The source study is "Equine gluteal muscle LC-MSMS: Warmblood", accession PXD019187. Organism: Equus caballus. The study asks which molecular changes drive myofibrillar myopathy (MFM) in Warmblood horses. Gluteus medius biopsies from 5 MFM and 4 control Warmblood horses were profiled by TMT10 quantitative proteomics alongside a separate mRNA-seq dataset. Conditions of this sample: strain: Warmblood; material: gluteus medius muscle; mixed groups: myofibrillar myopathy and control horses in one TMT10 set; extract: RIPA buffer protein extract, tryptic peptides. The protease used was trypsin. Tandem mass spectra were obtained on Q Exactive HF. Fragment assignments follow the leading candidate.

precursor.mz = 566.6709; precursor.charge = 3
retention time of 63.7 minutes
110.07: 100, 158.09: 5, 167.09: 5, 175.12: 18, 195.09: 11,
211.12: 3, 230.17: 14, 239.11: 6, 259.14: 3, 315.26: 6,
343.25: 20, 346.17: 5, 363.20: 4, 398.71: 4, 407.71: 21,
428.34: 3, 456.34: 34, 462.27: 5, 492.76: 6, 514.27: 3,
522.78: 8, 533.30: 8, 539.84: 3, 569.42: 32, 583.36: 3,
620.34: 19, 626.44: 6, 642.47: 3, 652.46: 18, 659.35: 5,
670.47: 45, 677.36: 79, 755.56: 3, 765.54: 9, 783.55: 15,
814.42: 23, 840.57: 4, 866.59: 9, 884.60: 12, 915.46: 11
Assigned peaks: 175.12 [y1], 363.20 [y3], 462.27 [y4], 533.30 [y5], 620.34 [y6], 677.36 [y7], 814.42 [y8], 407.71 [y8++], 915.46 [y9], 343.25 [b1], 456.34 [b2], 569.42 [b3], 670.47 [b4], 783.55 [b5], 884.60 [b6], 539.84 [b8++], 583.36 [b9++], 158.09 [y1-NH3], 259.14 [y2-NH3], 346.17 [y3-NH3], 659.35 [y7-H2O], 398.71 [y8-H2O++], 652.46 [b4-H2O], 765.54 [b5-H2O], 866.59 [b6-H2O], 315.26 [a1], 428.34 [a2], 642.47 [a4], 755.56 [a5], 167.09 [internal HG-CO], 195.09 [internal HG], 211.12 [internal TH-CO], 239.11 [internal TH], 110.07 [imm. H], 230.17 [whole tag]
Best candidate: (tmt)-LILTLTHGSAVSTR (confidence 99%)
Modifications: a TMT 6/10/11-plex tag on the N-terminus | Theoretical neutral mass: 1697.0039 Da | Precursor mass error: -7.6 ppm | Bonds covered: 12 of 13 | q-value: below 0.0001 | From protein: Heart-type fatty acid-binding protein (FABP3, Q9XSI5) | Organism: Equus caballus | Order not shown by the fragments: S12-T13